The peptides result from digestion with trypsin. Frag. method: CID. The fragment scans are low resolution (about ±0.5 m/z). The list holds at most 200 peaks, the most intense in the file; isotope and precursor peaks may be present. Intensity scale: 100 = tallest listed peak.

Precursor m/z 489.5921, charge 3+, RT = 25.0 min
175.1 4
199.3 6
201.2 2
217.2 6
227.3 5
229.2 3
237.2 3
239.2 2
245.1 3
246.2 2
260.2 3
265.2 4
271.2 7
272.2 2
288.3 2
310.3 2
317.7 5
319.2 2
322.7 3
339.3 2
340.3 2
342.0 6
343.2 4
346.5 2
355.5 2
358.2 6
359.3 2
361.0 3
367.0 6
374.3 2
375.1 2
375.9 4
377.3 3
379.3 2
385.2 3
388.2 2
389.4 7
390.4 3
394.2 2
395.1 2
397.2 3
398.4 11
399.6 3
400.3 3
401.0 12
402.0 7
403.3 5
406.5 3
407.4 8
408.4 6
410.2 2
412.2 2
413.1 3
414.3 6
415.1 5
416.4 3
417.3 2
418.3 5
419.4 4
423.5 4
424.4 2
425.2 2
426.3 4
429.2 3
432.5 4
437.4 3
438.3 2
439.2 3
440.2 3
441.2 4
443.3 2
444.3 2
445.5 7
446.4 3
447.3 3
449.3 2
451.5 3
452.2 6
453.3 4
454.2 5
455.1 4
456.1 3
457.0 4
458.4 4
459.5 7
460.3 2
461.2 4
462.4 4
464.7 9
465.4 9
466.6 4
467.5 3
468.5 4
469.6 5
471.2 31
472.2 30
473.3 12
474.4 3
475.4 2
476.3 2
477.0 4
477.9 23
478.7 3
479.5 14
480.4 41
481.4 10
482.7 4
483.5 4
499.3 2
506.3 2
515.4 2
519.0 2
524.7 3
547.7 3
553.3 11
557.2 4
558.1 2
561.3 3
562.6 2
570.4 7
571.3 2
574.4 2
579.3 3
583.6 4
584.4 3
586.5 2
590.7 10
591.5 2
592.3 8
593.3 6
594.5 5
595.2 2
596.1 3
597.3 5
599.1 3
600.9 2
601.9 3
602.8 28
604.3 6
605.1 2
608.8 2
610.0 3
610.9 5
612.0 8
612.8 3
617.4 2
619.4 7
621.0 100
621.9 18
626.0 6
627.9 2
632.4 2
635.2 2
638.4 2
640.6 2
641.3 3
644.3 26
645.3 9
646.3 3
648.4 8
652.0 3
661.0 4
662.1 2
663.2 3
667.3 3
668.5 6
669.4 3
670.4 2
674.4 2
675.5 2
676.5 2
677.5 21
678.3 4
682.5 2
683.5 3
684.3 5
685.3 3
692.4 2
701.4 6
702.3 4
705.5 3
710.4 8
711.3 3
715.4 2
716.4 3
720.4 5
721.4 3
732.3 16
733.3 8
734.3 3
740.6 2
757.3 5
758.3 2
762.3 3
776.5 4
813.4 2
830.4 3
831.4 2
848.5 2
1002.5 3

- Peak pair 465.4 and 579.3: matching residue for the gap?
  The interval measures 113.9 and matches asparagine (N), residue mass 114.0.

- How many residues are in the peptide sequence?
  12 residues long.

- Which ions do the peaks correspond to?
  621.0: y10++, 644.3: y5, 677.5: y11++, 465.4: b4, 645.3: y5 isotope, 612.0: y10-H2O++, 710.4: b6, 227.3: b2, 466.6: b4 isotope, 260.2: y2, 1002.5: y8, 711.3: b6 isotope, 579.3: b5

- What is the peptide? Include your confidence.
  1) LLTHNMLSC(+57.02)HIK | confident, 99%